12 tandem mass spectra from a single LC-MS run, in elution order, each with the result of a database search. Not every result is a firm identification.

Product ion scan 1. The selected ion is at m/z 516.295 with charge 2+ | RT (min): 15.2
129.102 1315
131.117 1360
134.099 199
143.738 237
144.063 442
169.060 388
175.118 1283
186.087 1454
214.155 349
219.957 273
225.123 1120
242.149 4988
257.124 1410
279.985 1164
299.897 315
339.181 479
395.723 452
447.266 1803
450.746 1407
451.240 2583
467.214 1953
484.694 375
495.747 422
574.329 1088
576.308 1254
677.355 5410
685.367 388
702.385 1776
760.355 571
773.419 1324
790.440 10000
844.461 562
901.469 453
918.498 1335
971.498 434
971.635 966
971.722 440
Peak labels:
175.12  y1
214.16  a2
225.12  b2-NH3
242.15  b2
339.18  y6++
395.72  y7++
447.27  y4
450.75  y8-H2O++
451.24  y8-NH3++
576.31  y5
677.36  y6
773.42  y7-NH3
790.44  y7
901.47  y8-NH3
918.50  y8
Ranked matches:
* IQITEGSKR (99%)
Calculated monoisotopic mass: 1030.5771 Da; Bonds covered: 6 of 8; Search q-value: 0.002; From protein: Adaptin (SS50377_13539, V6LPB8); Residues: 617-625; Taxon: Spironucleus salmonicida; Residues the ladder does not order: G6-K8

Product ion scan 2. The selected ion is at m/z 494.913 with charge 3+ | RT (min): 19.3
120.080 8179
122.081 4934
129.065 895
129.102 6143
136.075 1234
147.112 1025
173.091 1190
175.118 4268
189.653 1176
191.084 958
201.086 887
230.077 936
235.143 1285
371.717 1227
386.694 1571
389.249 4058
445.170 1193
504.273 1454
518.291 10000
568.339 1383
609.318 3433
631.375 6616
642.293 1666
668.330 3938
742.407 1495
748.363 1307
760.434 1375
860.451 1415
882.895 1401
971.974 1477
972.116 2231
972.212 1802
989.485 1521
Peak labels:
120.08  F immonium
129.10  y1-H2O
147.11  y1
504.27  y4
668.33  y11++
860.45  y7
989.49  y8
Ranked matches:
* FSMKEQDLTQQK (90%)
Calculated monoisotopic mass: 1481.7184 Da; Bonds covered: 5 of 11; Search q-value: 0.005; From protein: Uncharacterized protein (SS50377_18750, V6LB92); Residues: 348-359; Taxon: Spironucleus salmonicida; Residues the ladder does not order: S2-K4, Q6-L8, T9-Q11

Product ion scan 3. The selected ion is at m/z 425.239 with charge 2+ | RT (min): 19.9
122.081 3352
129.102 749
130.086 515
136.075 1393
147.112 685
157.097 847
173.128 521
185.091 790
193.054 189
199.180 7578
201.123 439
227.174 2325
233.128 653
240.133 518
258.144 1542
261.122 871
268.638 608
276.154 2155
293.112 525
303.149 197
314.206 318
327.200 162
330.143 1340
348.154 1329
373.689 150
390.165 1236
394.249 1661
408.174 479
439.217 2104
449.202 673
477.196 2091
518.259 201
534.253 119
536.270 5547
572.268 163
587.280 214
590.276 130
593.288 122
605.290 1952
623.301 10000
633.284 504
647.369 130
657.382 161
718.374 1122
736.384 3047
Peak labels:
129.10  y1-H2O
130.09  y1-NH3
136.08  Y immonium
147.11  y1
157.10  internal SP-CO
173.13  internal LS-CO
185.09  internal SP
199.18  a2
201.12  internal LS
227.17  b2
233.13  internal PY-CO
258.14  y2-H2O
261.12  internal PY
268.64  y4++
276.15  y2
293.11  internal YE
303.15  y5-H2O++
314.21  b3
330.14  internal SPY-H2O
348.15  internal SPY
390.17  internal PYE
439.22  y3
477.20  internal SPYE
518.26  y4-H2O
536.27  y4
605.29  y5-H2O
623.30  y5
718.37  y6-H2O
736.38  y6
Ranked matches:
* LLSPYEK (95%)
Calculated monoisotopic mass: 848.4644 Da; Bonds covered: 6 of 6; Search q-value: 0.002; From protein: Ankyrin repeat-containing protein (SS50377_10401, V6LZM0); Residues: 84-90; Taxon: Spironucleus salmonicida; Residues the ladder does not order: none

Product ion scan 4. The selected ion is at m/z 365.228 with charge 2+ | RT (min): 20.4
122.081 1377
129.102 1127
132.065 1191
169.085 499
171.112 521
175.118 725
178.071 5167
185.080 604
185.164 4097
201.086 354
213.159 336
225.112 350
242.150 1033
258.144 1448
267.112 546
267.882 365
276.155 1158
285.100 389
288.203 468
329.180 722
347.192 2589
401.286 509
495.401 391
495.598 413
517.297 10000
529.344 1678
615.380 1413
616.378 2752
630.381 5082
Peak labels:
129.10  y1-H2O
171.11  internal LG
185.16  a2
201.09  internal AE
213.16  b2
242.15  internal GIA
258.14  y2-H2O
276.16  y2
329.18  y3-H2O
347.19  y3
517.30  y5
630.38  y6
Ranked matches:
* VLGIAEK (80%)

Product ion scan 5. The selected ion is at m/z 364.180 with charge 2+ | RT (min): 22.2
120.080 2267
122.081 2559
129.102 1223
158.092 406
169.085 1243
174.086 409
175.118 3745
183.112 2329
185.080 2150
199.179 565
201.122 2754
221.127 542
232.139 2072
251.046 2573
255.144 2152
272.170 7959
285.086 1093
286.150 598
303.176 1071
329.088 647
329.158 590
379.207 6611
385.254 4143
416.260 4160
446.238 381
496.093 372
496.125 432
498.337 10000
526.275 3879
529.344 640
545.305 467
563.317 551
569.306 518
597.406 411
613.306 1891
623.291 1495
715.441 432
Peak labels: none
Ranked matches: no reliable match

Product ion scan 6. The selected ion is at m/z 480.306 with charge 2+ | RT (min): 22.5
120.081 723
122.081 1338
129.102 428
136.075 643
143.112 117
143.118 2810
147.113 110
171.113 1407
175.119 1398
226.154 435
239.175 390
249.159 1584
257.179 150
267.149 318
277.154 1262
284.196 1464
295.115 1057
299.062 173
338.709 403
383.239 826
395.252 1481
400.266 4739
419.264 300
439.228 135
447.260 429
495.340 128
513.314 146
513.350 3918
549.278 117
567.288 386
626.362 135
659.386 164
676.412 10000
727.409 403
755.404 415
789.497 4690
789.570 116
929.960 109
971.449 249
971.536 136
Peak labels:
136.08  Y immonium
143.12  a2
171.11  b2
175.12  y1
226.15  internal PK
249.16  internal IY-CO
257.18  y4++
277.15  internal IY
284.20  b3
338.71  y5++
383.24  y3-NH3
395.25  y6++
400.27  y3
419.26  a4
447.26  b4
495.34  y4-H2O
513.35  y4
659.39  y5-NH3
676.41  y5
789.50  y6
Ranked matches:
* GIIYIPKR (95%)
Calculated monoisotopic mass: 958.5964 Da; Bonds covered: 5 of 7; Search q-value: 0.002; From protein: Heat shock protein 90 (SS50377_11929, V6LTH4); Residues: 309-316; Taxon: Spironucleus salmonicida; Residues the ladder does not order: G1-I2, P6-K7

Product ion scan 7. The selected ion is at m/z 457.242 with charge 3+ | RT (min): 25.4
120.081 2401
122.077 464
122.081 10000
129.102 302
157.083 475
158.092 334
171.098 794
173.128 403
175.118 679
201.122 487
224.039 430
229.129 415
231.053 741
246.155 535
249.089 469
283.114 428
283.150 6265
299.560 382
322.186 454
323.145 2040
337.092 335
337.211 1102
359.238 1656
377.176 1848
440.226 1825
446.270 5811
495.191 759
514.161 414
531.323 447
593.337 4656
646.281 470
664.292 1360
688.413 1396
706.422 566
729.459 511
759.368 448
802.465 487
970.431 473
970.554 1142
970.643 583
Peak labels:
120.08  F immonium
158.09  y1-NH3
175.12  y1
229.13  y2-NH3
246.16  y2
359.24  y3
446.27  y4
593.34  y5
646.28  b6-H2O
664.29  b6
688.41  y6-H2O
706.42  y6
759.37  b7-H2O
Ranked matches:
* AKTM(ox)SELFSLAR (98%)
Calculated monoisotopic mass: 1368.7071 Da; Bonds covered: 6 of 11; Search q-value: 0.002; From protein: Acetyl-CoA synthetase (SS50377_17557, K7R1J6); Residues: 275-286; Taxon: Spironucleus salmonicida; Residues the ladder does not order: A1-E6

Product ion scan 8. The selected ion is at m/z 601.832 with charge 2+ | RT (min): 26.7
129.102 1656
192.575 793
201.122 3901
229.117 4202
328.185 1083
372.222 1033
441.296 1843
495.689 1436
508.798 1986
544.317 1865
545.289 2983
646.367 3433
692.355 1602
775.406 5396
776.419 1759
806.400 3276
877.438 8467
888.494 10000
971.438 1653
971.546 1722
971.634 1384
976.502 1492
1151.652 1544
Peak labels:
508.80  y8++
544.32  y9++
646.37  y5
775.41  y6
888.49  y7
Ranked matches:
* DAKLENMLLR (95%)
Calculated monoisotopic mass: 1201.6489 Da; Bonds covered: 5 of 9; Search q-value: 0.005; From protein: non-specific serine/threonine protein kinase (SS50377_15859, V6LKR1); Residues: 167-176; Taxon: Spironucleus salmonicida; Residues the ladder does not order: N6-R10

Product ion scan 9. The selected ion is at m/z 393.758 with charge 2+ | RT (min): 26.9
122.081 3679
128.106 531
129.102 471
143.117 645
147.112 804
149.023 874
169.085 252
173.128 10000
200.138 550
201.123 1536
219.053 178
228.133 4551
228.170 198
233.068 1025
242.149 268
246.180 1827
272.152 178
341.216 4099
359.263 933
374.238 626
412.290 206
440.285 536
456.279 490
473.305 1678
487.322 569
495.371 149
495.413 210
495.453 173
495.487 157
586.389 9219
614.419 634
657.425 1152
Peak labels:
129.10  y1-H2O
147.11  y1
173.13  a2
200.14  internal LN-CO
201.12  b2
228.13  internal LN
228.17  y2-H2O
246.18  y2
341.22  internal ILN
359.26  y3
440.29  internal LNIV
456.28  y4-NH3
473.31  y4
586.39  y5
Ranked matches:
* SILNIVK (90%)
Calculated monoisotopic mass: 785.5011 Da; Bonds covered: 5 of 6; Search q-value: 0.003; From protein: AP complex subunit beta (SS50377_11226, V6M5H2); Residues: 249-255; Taxon: Spironucleus salmonicida; Residues the ladder does not order: S1-I2

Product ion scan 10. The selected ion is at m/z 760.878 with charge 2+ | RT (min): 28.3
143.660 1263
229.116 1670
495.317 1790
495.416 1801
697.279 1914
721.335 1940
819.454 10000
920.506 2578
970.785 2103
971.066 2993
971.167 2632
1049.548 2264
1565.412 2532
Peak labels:
229.12  b2
819.45  y7
920.51  y8
1049.55  y9
Ranked matches:
* IDENETPADYLLK (90%)
Calculated monoisotopic mass: 1519.7406 Da; Bonds covered: 4 of 12; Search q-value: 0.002; From protein: Protein phosphatase 2A regulatory subunit (SS50377_16825, V6LIC3); Residues: 602-614; Taxon: Spironucleus salmonicida; Residues the ladder does not order: I1-D2, E3-N4, P7-K13

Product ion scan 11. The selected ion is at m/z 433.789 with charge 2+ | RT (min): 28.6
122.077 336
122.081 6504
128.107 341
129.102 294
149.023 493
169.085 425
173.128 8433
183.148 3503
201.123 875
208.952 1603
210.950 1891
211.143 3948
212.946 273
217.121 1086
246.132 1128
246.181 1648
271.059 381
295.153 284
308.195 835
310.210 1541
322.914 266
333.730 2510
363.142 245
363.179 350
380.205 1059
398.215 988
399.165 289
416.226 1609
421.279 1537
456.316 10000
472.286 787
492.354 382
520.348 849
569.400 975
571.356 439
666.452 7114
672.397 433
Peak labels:
129.10  y1-H2O
173.13  a2
183.15  internal IP-CO
201.12  b2
211.14  internal IP
246.18  y2
308.20  internal PLP
310.21  internal PIV
333.73  y6++
421.28  internal IPLP
456.32  y4
520.35  internal PLPIV
569.40  y5
666.45  y6
Ranked matches:
* SIPLPIVK (70%)

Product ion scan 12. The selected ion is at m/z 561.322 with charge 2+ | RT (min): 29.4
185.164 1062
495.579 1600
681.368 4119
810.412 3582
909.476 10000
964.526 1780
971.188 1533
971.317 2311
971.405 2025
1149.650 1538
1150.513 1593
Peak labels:
185.16  a2
681.37  y5
810.41  y6
909.48  y7
Ranked matches:
* IVVEYVPFR (90%)
Calculated monoisotopic mass: 1120.6281 Da; Bonds covered: 3 of 8; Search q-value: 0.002; From protein: Arginine deiminase (SS50377_10960, V6LYQ5); Residues: 401-409; Taxon: Spironucleus salmonicida; Residues the ladder does not order: I1-V2, Y5-R9

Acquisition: The sample material stems from Spironucleus salmonicida. The study looks at the endocytic system of Giardia lamblia and related metamonads, including clathrin heavy chain (CHC) and light chain across lineages. For Spironucleus salmonicida, HA-tagged CHC interactors were identified by native (non-cross-linked) co-immunoprecipitation, with co-IPs from non-transgenic wild-type parasites as controls. Native anti-HA co-immunoprecipitation from wild-type and HA-CHC transgenic S. salmonicida trophozoites without cross-linking; SDS-PAGE, Instant blue staining, in-gel trypsin digestion; label-free LC-MS/MS on Orbitrap Fusion Lumos; Scaffold spectral-count filtering. The proteins underwent trypsin digestion. Instrument used: Orbitrap Fusion Lumos.